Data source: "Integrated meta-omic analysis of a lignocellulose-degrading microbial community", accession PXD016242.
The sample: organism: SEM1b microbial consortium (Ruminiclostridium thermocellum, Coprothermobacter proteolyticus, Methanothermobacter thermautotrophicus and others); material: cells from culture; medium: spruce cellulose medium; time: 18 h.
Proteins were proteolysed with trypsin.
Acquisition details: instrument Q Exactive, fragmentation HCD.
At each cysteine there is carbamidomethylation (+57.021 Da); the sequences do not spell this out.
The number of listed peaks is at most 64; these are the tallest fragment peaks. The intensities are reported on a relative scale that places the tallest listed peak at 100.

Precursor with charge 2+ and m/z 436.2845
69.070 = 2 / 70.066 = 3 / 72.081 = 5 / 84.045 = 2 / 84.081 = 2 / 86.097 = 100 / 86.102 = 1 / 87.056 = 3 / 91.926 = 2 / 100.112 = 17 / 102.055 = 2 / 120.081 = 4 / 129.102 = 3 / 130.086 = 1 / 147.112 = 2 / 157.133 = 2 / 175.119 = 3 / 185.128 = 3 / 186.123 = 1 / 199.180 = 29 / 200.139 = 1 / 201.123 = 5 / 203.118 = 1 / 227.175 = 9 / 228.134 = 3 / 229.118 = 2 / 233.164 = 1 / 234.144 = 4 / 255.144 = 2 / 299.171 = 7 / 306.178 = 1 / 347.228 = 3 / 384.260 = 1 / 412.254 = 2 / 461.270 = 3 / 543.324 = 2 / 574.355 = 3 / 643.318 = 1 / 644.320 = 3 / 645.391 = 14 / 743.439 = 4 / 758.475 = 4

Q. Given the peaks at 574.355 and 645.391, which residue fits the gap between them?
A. Measured gap 71.036 versus residue mass 71.037: a match to alanine (A).

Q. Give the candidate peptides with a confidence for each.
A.
* ILAINLSK: 99%

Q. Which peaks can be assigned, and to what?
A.
86.097,immonium L/I
199.180,a2
645.391,y6
227.175,b2
299.171,int(AIN)
201.123,int(LS)
758.475,y7
234.144,y2
185.128,int(LA)
347.228,y3
461.270,y4
574.355,y5
228.134,int(IN)
129.102,y1-H2O
87.056,immonium N
157.133,int(LA-CO)
412.254,int(LAIN)
84.081,immonium K-NH3
147.112,y1
200.139,int(IN-CO)
130.086,y1-NH3

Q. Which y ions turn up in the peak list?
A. y1, y2, y3, y4, y5, y6 and y7.

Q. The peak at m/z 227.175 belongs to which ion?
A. The ion b2 gives the peak at m/z 227.175; it corresponds to the first 2 residues (IL), charge 1+.